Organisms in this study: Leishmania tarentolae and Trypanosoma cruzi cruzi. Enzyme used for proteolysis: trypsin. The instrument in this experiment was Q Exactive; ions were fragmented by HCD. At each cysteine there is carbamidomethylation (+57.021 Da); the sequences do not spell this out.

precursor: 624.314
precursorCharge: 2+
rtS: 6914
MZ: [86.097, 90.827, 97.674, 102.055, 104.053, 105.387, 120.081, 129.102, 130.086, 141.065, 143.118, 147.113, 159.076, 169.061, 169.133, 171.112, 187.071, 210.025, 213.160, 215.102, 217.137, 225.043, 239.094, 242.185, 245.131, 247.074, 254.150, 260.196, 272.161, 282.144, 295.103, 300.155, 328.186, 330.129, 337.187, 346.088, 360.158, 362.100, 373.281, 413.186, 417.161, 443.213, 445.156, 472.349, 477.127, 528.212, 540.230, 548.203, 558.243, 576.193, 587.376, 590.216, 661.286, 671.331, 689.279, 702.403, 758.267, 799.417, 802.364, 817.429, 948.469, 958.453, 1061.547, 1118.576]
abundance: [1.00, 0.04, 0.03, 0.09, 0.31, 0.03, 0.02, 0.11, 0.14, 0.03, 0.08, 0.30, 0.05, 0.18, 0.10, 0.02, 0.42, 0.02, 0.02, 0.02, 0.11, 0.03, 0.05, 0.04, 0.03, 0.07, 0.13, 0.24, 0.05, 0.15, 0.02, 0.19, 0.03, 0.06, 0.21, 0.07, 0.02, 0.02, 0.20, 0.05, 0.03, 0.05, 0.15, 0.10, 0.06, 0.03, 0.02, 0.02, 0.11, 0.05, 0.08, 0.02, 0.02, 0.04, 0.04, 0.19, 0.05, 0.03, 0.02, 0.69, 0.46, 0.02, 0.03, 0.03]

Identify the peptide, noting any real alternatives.
EGLMDDDVLLK (0.99)

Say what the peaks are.
* 86.097 = Imm-L/I
* 102.055 = a1
* 104.053 = Imm-M
* 129.102 = y1-H2O
* 130.086 = y1-NH3
* 143.118 = int(GL-CO)
* 147.113 = y1
* 159.076 = a2
* 169.061 = b2-H2O
* 171.112 = int(GL)
* 187.071 = b2
* 213.160 = int(VL)
* 215.102 = int(DV)
* 217.137 = int(LM-CO)
* 242.185 = y2-H2O
* 245.131 = int(LM)
* 247.074 = int(MD)
* 260.196 = y2
* 272.161 = a3
* 282.144 = b3-H2O
* 300.155 = b3
* 328.186 = int(DVL)
* 330.129 = int(DDV)
* 346.088 = int(DDD)
* 360.158 = int(LMD)
* 362.100 = int(MDD)
* 373.281 = y3
* 413.186 = b4-H2O
* 443.213 = int(DDVL)
* 445.156 = int(DDDV)
* 472.349 = y4
* 477.127 = int(MDDD)
* 528.212 = b5-H2O
* 587.376 = y5
* 702.403 = y6
* 758.267 = b7-H2O
* 799.417 = y7-H2O
* 817.429 = y7
* 948.469 = y8
* 1061.547 = y9
* 1118.576 = y10